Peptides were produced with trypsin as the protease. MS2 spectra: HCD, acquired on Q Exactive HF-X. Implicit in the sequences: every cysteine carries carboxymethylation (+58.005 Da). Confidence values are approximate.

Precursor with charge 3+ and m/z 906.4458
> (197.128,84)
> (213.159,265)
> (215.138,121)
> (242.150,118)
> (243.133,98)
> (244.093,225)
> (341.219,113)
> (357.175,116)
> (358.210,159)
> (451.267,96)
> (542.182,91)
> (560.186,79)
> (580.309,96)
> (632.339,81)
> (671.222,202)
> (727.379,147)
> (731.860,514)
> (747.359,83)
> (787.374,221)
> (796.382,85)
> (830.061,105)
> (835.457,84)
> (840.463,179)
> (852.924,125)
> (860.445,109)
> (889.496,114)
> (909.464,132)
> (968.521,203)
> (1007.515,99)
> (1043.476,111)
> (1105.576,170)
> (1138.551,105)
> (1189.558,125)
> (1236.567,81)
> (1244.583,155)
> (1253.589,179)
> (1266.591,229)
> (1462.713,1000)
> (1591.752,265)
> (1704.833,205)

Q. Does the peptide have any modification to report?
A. None.

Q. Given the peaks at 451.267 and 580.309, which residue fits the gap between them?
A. The spacing of 129.042 matches glutamate (E), whose residue mass is 129.043.

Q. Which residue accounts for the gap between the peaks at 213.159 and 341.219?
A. Measured gap 128.060 versus residue mass 128.059: a match to glutamine (Q).

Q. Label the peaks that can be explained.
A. 451.267 -> y3+, 580.309 -> y4+, 727.379 -> y5+, 840.463 -> y6+, 968.521 -> y7+, 1105.576 -> y8+, 1266.591 -> y9+, 1462.713 -> y11+, 731.860 -> y11++, 1591.752 -> y12+, 796.382 -> y12++, 1704.833 -> y13+, 852.924 -> y13++, 909.464 -> y14++, 213.159 -> b2+, 341.219 -> b3+, 787.374 -> y12-H2O++, 1244.583 -> y20-NH3++, 197.128 -> PV internal, 215.138 -> EL-CO internal, 242.150 -> IQ internal, 243.133 -> EL internal, 244.093 -> QD internal, 357.175 -> IQD internal

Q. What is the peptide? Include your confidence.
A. VIQDSNNELLEPVCHQLFELYR, 0.99

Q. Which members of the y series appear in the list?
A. y3, y4, y5, y6, y7, y8, y9, y11, y12, y13 and y14.